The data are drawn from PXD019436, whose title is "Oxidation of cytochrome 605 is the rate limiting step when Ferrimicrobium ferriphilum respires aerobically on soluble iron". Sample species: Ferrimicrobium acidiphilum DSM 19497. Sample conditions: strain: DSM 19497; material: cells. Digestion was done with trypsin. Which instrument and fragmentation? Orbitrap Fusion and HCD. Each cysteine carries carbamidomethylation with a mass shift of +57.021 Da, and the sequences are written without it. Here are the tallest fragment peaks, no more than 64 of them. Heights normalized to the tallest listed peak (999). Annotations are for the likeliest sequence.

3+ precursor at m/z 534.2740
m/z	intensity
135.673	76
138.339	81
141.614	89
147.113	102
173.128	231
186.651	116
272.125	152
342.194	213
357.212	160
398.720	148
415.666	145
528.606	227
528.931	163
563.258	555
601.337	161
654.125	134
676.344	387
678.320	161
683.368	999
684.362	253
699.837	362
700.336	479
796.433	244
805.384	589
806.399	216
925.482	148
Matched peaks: b(6) 805.384, b(4) 563.258, b(5) 676.344, y(7) 796.433, p-17^3 528.606, b(11)^2 678.320, y(3)-17 357.212, y(8) 925.482, y(7)^2 398.720, y(1) 147.113
Match: RYQDIELGDHQVK
Estimated confidence: 90%
Modified residues: none
Formula: C69H109N21O23
Monoisotopic mass: 1599.8005 Da
Mass error: -0.2 ppm
Cleavages seen: 5 of 12
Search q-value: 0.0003
Source protein: Putative FAD-linked oxidoreductase (FEAC_02110, A0A0D8FY07)
Organism: Ferrimicrobium acidiphilum
Precursor neutral mass: 1599.800 Da